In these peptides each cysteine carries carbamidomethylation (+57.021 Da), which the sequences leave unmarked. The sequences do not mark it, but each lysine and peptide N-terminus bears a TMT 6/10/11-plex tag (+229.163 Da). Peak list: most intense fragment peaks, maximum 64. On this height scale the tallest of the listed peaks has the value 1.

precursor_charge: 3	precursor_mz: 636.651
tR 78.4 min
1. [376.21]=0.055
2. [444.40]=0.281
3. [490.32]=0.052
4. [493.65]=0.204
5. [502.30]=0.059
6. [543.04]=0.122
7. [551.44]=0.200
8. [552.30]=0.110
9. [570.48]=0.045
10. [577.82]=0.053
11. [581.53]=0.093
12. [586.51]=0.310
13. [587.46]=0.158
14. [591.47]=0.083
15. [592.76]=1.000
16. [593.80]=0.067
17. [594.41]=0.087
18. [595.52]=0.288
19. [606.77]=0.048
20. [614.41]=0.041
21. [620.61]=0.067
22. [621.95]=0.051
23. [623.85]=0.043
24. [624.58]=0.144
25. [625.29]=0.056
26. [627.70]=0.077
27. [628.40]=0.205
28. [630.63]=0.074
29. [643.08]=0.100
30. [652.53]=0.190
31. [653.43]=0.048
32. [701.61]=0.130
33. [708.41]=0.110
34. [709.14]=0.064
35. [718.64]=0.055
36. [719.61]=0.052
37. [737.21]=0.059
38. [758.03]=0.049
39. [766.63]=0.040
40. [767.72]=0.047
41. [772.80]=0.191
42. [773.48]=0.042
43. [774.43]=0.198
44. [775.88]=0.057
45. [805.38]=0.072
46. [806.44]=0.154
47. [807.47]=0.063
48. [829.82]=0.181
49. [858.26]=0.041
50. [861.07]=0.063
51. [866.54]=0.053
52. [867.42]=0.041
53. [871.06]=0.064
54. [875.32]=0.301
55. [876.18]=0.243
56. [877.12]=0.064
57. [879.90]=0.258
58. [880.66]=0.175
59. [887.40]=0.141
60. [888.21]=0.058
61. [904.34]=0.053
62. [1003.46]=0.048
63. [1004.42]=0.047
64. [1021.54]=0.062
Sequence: NNSNDIVNAIMELTM (90%)
Monoisotopic mass: 1906.9331 Da
Matched intensity: 17%
Residues the ladder does not order: N1-D5, V7-A9, E12-L13, T14-M15
Fragment assignments: 586.51 (b9^2); 624.58 (y5); 643.08 (b10^2); 708.41 (b11^2); 774.43 (b5); 829.82 (b13^2); 887.40 (b6); 888.21 (b6 iso1); 1021.54 (y9)

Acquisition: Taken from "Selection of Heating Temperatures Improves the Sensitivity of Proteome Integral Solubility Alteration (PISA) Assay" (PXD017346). The sample originates from Homo sapiens. Experimental condition: material: cell line lysate. Digestion protease: trypsin. Acquisition details: instrument Orbitrap Fusion, fragmentation CID. Fragment tolerance: 0.5 m/z.